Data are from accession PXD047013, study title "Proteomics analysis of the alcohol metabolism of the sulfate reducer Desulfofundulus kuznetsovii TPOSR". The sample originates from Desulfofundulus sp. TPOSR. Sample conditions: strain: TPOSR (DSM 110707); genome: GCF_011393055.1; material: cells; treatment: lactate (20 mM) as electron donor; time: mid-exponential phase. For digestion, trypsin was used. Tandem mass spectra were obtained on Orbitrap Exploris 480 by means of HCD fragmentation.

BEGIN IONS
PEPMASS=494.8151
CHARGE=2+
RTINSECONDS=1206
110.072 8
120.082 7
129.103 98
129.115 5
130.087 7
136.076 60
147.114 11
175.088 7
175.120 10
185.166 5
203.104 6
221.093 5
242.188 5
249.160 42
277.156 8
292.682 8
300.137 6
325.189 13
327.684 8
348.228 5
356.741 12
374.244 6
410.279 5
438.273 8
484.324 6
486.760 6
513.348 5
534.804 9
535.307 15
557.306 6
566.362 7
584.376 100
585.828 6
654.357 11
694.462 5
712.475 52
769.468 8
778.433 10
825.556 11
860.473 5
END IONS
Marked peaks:
y1 +K: 147.114
y3 +NL: 374.244
y5 +PL: 584.376
y6 +K: 712.475
y6++: 356.741
y7 +L: 825.556
b2 +YL: 277.156
y1-H2O: 129.103
y1-NH3: 130.087
y2-H2O: 242.188
y6-NH3++: 348.228
a2: 249.160
internal-PLN: 325.189
internal-PLNL: 438.273
Y immonium: 136.076
Peptide call: YLKPLNLK 99%
Modified residues: none
Calculated monoisotopic mass: 987.6117 Da
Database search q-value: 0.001
Measured neutral mass: 987.616 Da
Order not shown by the fragments: P4-L5, N6-L7